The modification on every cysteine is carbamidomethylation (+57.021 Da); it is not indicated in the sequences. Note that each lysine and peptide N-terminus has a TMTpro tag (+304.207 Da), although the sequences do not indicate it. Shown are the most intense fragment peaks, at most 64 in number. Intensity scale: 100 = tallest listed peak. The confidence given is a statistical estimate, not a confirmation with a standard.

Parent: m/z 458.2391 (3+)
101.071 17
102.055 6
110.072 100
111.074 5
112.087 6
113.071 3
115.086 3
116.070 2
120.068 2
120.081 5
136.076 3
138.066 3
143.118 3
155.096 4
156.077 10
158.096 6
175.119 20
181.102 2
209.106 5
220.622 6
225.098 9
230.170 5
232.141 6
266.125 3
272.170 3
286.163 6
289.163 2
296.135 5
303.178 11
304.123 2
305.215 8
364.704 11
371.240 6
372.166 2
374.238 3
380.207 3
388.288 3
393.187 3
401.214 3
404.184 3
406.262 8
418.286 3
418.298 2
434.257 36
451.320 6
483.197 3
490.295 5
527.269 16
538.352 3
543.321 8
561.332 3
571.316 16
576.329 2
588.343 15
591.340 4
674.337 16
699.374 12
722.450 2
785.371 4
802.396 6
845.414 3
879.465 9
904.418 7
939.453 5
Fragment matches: [(175.119, "y1 +R"), (232.141, "y2 +G"), (303.178, "y3 +A"), (220.622, "y4++ +H"), (527.269, "y5 +S"), (674.337, "y6 +F"), (802.396, "y7 +Q"), (939.453, "y8 +H"), (434.257, "b1 +E"), (571.316, "b2 +H"), (286.163, "b2++"), (699.374, "b3 +Q"), (785.371, "y7-NH3"), (393.187, "y7-NH3++"), (406.262, "a1"), (543.321, "a2"), (225.098, "int. SH"), (266.125, "int. HQ"), (296.135, "int. SHA"), (372.166, "int. FSH"), (101.071, "imm. Q"), (102.055, "imm. E"), (110.072, "imm. H"), (112.087, "imm. R-NH3"), (120.081, "imm. F"), (305.215, "intact tag"), (111.074, "imm. H isotope")]
Call: EHQFSHAGR
Confidence in the match: 0.99
Close rivals: none in contention
PTMs: only the fixed ones; Molecular formula: C53[13C]7H90N18[15N]2O17; Calculated monoisotopic mass: 1371.6968 Da; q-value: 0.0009; Protein match: SOSS complex subunit B2 (NABP1, Q96AH0); Protein positions: 160-168; Measured neutral mass: 1371.695 Da; Residues the ladder does not order: none

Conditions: The sample was obtained from Homo sapiens. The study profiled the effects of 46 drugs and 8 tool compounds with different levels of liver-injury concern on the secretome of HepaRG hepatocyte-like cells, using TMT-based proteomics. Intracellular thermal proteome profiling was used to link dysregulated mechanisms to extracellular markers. Conditions of this sample: strain: HepaRG. Cleaved with trypsin.